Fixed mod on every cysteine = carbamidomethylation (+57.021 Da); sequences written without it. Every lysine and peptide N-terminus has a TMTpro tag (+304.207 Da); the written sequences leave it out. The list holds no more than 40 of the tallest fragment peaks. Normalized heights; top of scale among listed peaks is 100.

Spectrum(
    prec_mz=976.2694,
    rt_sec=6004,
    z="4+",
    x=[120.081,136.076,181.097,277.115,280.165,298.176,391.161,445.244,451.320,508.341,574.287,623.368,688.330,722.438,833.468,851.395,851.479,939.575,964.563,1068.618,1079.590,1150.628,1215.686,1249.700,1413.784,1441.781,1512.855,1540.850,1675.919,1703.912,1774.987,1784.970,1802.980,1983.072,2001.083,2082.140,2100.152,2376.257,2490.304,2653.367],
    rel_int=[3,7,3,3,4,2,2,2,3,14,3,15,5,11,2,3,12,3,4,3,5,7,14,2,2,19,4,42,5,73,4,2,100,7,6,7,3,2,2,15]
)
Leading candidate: SKDEFPEVYVPTVFENYVADIEVDGK
How sure: 99%
Mods: only the fixed ones | Formula: C161[13C]21H276N32[15N]6O55 | Theoretical neutral mass: 3901.0495 Da | Intensity explained: 98% | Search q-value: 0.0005 | Protein: Rho-related GTP-binding protein RhoB (Rhob, P62747) | Position in protein: 26-51 | Organism: Rattus norvegicus | Residues whose order the peaks leave open: S1-D3, P6-E7, P11-T12, F14-E15
Peak annotations: y1 451.32; y2 508.34; y3 623.37; y4 722.44; y5 851.48; y6 964.56; y7 1079.59; y8 1150.63; y9 1249.70; b3 939.58; b4 1068.62; b5 1215.69; b7 1441.78; b8 1540.85; b9 1703.91; b10 1802.98; b12 2001.08; b13 2100.15; b15 2376.26; b16 2490.30; b17 2653.37; y5-18 833.47; b10-18 1784.97; b12-18 1983.07; b13-18 2082.14; a7 1413.78; a8 1512.86; a9 1675.92; a10 1774.99; int(VPT-18) 280.17; int(VPT) 298.18; int(FEN) 391.16; int(PTVF) 445.24; int(PTVFE) 574.29; int(PTVFEN) 688.33; imm. F 120.08; imm. Y 136.08

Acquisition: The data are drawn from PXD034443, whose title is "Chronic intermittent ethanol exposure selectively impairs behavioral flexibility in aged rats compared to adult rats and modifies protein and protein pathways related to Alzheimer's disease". The analysed material came from Rattus norvegicus. Conditions of this sample: material: hippocampus; time: young adult (8 weeks old at start); tmt mix: ethanol gavage and water gavage rats; fraction: 24. Digestion protease: trypsin. Run on Q Exactive HF.